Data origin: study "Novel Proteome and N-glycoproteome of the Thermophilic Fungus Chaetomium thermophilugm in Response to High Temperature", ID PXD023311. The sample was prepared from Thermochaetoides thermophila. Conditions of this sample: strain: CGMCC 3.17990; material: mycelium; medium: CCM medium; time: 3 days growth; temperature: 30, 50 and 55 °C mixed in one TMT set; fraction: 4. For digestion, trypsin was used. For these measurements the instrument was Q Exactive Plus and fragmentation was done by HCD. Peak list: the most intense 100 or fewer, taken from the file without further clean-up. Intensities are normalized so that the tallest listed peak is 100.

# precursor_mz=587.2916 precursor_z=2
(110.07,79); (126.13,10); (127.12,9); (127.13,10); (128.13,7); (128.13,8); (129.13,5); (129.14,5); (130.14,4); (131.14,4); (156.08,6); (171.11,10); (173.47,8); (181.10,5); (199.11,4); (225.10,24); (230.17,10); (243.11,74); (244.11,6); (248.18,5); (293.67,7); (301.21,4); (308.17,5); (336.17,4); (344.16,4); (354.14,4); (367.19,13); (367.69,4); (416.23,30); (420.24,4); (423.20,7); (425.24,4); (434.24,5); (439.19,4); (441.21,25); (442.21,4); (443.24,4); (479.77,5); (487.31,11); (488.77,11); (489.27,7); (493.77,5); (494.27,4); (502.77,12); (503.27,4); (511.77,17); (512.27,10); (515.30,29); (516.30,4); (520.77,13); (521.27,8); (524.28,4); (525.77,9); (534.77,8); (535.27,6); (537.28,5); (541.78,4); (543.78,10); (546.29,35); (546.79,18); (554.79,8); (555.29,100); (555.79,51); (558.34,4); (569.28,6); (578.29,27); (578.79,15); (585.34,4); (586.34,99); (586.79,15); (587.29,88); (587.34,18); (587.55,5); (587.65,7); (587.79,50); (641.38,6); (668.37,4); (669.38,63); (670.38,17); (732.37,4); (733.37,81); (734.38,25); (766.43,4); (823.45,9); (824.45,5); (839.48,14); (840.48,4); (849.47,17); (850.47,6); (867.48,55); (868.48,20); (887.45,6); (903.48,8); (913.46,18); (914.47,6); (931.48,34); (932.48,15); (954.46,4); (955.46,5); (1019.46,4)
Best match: (tmt)-ADVAM(ox)PTHS (99%)
Precursor error: -1.0 ppm | Backbone bonds with an ion: 7 of 8 | From protein: methylmalonate-semialdehyde dehydrogenase (CoA acylating) (CTHT_0053600, G0SBH5) | Species: Chaetomium thermophilum | Measured neutral mass: 1172.569 Da | Stretches of unproven order: A4-M5
Fragment matches:
- 243.11: y(2)
- 344.16: y(3)
- 441.21: y(4)
- 301.21: b(1)
- 416.23: b(2)
- 515.30: b(3)
- 733.37: b(5)
- 931.48: b(7)
- 534.77: b(8)²⁺
- 225.10: y(2)-H2O
- 423.20: y(4)-H2O
- 669.38: b(5)-CH4SO
- 766.43: b(6)-CH4SO
- 867.48: b(7)-CH4SO
- 913.46: b(7)-H2O
- 525.77: b(8)-H2O²⁺
- 487.31: a(3)
- 903.48: a(7)
- 555.29: precursor-CH4SO²⁺
- 578.29: precursor-H2O²⁺
- 587.29: precursor²⁺
- 171.11: internal VA
- 181.10: internal PT-H2O
- 199.11: internal PT
- 336.17: internal PTH
- 110.07: imm H
- 230.17: intact tag
- 126.13: tag reporter
- 127.12: tag reporter
- 127.13: tag reporter
- 128.13: tag reporter
- 128.13: tag reporter
- 129.13: tag reporter
- 129.14: tag reporter
- 130.14: tag reporter
- 131.14: tag reporter
- 244.11: y(2) M+1
- 442.21: y(4) M+1
- 516.30: b(3) M+1
- 535.27: b(8)²⁺ M+1
- 555.79: precursor-CH4SO²⁺ M+1
- 578.79: precursor-H2O²⁺ M+1
- 670.38: b(5)-CH4SO M+1
- 734.38: b(5) M+1
- 868.48: b(7)-CH4SO M+1
- 914.47: b(7)-H2O M+1
- 932.48: b(7) M+1